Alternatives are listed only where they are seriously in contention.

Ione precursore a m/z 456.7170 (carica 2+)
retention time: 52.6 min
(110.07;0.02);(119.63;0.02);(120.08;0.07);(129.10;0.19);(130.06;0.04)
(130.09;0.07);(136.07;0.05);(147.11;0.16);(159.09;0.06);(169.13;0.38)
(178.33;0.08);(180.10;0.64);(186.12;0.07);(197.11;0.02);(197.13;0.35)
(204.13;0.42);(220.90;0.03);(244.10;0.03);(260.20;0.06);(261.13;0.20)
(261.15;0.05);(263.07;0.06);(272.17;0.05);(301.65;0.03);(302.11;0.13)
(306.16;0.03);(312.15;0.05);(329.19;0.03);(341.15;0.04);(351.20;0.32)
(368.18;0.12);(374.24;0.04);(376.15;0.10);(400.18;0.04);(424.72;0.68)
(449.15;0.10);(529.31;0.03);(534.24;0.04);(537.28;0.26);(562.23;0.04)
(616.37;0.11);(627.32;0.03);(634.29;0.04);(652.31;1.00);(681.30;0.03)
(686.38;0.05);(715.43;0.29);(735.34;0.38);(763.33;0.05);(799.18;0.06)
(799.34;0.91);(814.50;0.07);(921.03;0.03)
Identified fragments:
Imm-F: 120.08
y1-H2O: 129.10
y1-NH3: 130.09
y1: 147.11
Imm-W: 159.09
y2-H2O: 186.12
b2-CH4SO: 197.13
y2: 204.13
b2: 261.13
int(M(+15.99)D): 263.07
int(DW): 302.11
b3-CH4SO: 312.15
y3: 351.20
y6-CH4SO 2+: 368.18
b3: 376.15
y6 2+: 400.18
precursor-CH4SO 2+: 424.72
int(M(+15.99)DW): 449.15
a4: 534.24
y4: 537.28
b4: 562.23
y5: 652.31
y6-CH4SO: 735.34
y6: 799.34
Leading candidate: LM(+15.99)DWFGK
Assignment confidence: 0.99
Modifications: oxidation on M2
Molecular formula: C43H61N9O11S
Theoretical neutral mass: 911.4211 Da
Mass error: -1.8 ppm
Matched intensity: 71%
Cleavages seen: 6 of 6
Neutral mass: 911.419 Da

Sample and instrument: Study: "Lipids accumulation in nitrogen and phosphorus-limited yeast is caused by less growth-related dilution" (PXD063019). Organisms in this study: Yarrowia lipolytica and Rhodotorula toruloides. Recorded for this sample: strain: IFO0880; material: cells; method: label-free data-dependent acquisition, Orbitrap Fusion Lumos. The protease used was trypsin. For these spectra the fragmentation method was HCD.